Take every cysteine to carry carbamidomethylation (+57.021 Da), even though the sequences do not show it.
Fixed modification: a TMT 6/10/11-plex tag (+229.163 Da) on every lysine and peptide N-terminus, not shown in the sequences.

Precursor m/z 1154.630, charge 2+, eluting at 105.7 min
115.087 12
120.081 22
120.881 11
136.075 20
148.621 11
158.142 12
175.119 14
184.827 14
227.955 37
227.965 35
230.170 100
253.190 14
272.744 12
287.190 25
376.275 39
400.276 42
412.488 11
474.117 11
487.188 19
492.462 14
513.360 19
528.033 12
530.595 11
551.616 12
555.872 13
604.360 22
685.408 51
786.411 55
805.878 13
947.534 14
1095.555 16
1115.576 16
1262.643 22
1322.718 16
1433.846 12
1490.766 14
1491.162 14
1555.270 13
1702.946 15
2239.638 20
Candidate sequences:
* GLLGDATEEFVETLNNK: confident, 99%
Mods: only the fixed ones
Formula: C96[13C]8H168N22[15N]2O34
Theoretical neutral mass: 2307.2364 Da
Protein: Protein purity of essence (poe, Q9VLT5)
Protein positions: 4573-4589
Observed mass: 2307.245 Da
Order taken from the database: G4-D5, A6-E8, T13-L14
Fragment ions:
115.087 12 n/a
120.081 22 immonium F
120.881 11 n/a
136.075 20 n/a
148.621 11 n/a
158.142 12 n/a
175.119 14 n/a
184.827 14 n/a
227.955 37 n/a
227.965 35 n/a
230.170 100 cleaved tag
253.190 14 n/a
272.744 12 n/a
287.190 25 b1
376.275 39 y1
400.276 42 b2
412.488 11 n/a
474.117 11 n/a
487.188 19 n/a
492.462 14 n/a
513.360 19 b3
528.033 12 n/a
530.595 11 n/a
551.616 12 n/a
555.872 13 n/a
604.360 22 y3
685.408 51 b5
786.411 55 n/a
805.878 13 n/a
947.534 14 y6
1095.555 16 n/a
1115.576 16 b9
1262.643 22 b10
1322.718 16 y9
1433.846 12 n/a
1490.766 14 b12
1491.162 14 n/a
1555.270 13 n/a
1702.946 15 n/a
2239.638 20 n/a

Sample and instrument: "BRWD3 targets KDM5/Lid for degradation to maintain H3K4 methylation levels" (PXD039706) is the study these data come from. Derived from Drosophila melanogaster. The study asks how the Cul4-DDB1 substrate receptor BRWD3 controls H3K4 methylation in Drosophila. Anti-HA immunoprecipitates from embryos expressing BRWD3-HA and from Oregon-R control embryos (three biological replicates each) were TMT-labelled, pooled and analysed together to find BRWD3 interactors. enzyme=trypsin. Instrument and fragmentation method: Orbitrap Fusion, HCD.